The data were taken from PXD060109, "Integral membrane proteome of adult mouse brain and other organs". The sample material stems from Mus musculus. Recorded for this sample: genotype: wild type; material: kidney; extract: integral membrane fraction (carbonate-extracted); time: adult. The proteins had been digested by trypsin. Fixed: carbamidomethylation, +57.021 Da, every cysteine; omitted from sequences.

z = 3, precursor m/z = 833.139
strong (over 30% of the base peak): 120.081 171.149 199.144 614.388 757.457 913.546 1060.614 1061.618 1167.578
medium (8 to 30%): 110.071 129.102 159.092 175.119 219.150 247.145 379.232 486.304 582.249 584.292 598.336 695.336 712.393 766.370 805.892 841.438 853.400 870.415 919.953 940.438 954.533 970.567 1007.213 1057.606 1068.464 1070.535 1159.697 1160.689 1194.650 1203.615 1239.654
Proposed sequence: NKDQLLELIGDVVFGVPSVIVSR (90%)
Modified residues: none
Share of listed intensity explained: 52%
Protein match: Carboxylesterase 1E (Ces1e, Q64176)
Protein positions: 412-434
Taxon: Mus musculus
Order taken from the database: N1-L6, I9-D11, G15-V16, P17-S22
Interpreted peaks: 175.119 (y1) | 757.457 (y7) | 379.232 (y7 2+) | 913.546 (y9) | 1060.614 (y10) | 1159.697 (y11) | 712.393 (b6) | 841.438 (b7) | 954.533 (b8) | 1239.654 (b11) | 1061.618 (y20-H2O 2+) | 171.149 (internal VV-CO) | 199.144 (internal VV) | 120.081 (Imm-F)
Further peaks fit a co-eluting peptide: VFIEDVSKEFVEEFIWPAVQSSALYEDR/4 at m/z 833.91, with 247.145 (b2) | 582.249 (y4) | 695.336 (y5) | 766.370 (y6) | 853.400 (y7) | 940.438 (y8)